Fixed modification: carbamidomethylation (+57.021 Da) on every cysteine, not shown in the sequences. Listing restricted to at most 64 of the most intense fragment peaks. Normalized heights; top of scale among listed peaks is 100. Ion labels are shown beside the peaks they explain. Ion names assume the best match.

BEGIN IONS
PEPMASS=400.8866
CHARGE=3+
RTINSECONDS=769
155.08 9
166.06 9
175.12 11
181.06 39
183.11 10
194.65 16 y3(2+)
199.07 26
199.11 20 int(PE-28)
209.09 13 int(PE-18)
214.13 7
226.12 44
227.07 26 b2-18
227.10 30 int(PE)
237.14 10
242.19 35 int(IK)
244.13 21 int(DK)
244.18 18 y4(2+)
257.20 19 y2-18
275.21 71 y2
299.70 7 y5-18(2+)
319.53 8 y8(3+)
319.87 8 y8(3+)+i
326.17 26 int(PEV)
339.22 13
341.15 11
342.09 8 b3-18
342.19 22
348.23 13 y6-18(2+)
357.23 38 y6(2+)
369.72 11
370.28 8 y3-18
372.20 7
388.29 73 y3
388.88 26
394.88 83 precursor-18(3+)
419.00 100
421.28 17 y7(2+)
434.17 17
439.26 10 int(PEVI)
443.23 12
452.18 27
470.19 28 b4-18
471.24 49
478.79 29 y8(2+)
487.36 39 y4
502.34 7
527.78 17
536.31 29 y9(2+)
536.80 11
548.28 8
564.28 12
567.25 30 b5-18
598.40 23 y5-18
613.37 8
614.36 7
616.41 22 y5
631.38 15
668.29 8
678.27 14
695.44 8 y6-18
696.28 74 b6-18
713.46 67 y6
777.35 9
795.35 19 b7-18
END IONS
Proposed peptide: EDDKPEVIKK - 0.99
Modifications: none | Molecular formula: C52H89N13O19 | Calculated mass: 1199.6398 Da | Precursor error: -1.5 ppm | Intensity explained: 62% | Cleavages seen: 8 of 9 | From protein: Adenylate kinase (adk, O66490) | Location: 151-160 | Species: Aquifex aeolicus | Residues whose order the peaks leave open: none
Likely also present: RGQEVENLKK (3+), giving b2 214.13, b3 342.19, b4 471.24, y4 502.34, y5 631.38

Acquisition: Species sampled: Aquifex aeolicus. The sample: strain: VF5; material: cells; medium: SME mineral medium with thiosulfate under H2/CO2; time: late exponential phase; extract: total protein extract (5% SDS), S-Trap digestion. The digest was prepared with trypsin. Mass spectrometer: Q Exactive. Fragmentation method: HCD.